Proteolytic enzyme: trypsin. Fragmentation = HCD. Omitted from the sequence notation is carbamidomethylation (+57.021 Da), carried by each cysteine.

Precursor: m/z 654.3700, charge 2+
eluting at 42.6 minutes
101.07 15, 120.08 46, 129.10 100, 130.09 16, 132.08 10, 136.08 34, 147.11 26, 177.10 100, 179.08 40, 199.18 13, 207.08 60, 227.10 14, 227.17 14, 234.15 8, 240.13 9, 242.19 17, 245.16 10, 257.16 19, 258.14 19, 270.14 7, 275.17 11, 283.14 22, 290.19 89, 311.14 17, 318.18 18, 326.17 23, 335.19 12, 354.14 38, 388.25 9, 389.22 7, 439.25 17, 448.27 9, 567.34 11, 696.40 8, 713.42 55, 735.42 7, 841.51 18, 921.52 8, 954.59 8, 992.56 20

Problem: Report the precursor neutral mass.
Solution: Take the m/z, subtract 1.00728, multiply what remains by 2, and you get 1306.725 Da.

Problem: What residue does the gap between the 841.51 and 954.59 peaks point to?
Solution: The step is 113.08; leucine or isoleucine (L/I) has residue mass 113.08 and matches it.

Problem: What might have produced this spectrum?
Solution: (carb)-YFLKPEVLQK - 0.99

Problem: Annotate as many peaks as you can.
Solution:
immonium Q: 101.07
immonium F: 120.08
y1-18: 129.10
y1-17: 130.09
immonium Y: 136.08
y1: 147.11
a1: 179.08
b1: 207.08
y2-18: 257.16
y2-17: 258.14
y2: 275.17
int(PEV): 326.17
b2: 354.14
y3: 388.25
int(PEVL): 439.25
y6-17: 696.40
y6: 713.42
y7: 841.51
y8: 954.59

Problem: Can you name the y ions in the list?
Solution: y1, y2, y3, y6, y7 and y8.

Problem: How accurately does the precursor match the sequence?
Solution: By calculation the m/z is 654.3715, which means an error of -2.4 ppm.

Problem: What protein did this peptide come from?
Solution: Neutral cholesterol ester hydrolase 1 (NCEH1, Q6PIU2), residues 168 to 177.